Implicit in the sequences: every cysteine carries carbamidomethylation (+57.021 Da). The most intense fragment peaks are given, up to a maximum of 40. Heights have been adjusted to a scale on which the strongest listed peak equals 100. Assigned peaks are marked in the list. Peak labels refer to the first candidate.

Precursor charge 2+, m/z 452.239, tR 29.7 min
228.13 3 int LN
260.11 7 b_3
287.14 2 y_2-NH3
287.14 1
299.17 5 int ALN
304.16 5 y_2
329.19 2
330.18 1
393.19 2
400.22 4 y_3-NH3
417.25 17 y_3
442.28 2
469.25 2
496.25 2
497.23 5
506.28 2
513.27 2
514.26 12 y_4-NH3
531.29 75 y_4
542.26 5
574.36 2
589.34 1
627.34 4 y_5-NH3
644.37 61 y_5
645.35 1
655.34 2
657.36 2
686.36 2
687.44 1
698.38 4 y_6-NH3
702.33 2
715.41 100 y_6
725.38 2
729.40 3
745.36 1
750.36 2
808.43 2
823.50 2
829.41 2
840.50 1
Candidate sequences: {"GMALNLER": "almost certain, 99%"}
Molecular formula: C37H66N12O12S
Calculated mass: 902.4644 Da
Matched intensity: 85%
Bond coverage: 5 of 7
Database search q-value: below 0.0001
From protein: ATP synthase subunit alpha (atpA, B8H5I2)
Protein positions: 62-69

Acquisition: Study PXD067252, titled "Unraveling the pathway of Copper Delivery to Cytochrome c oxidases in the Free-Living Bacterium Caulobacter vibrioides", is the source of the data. Organism: Caulobacter vibrioides NA1000. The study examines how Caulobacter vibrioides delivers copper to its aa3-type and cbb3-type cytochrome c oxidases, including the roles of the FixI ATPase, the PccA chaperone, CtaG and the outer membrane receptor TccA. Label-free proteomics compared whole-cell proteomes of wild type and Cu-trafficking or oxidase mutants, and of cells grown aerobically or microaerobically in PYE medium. Experimental condition: strain: NA1000; material: whole cells. Peptides were generated by digestion with trypsin. MS instrument: timsTOF Pro.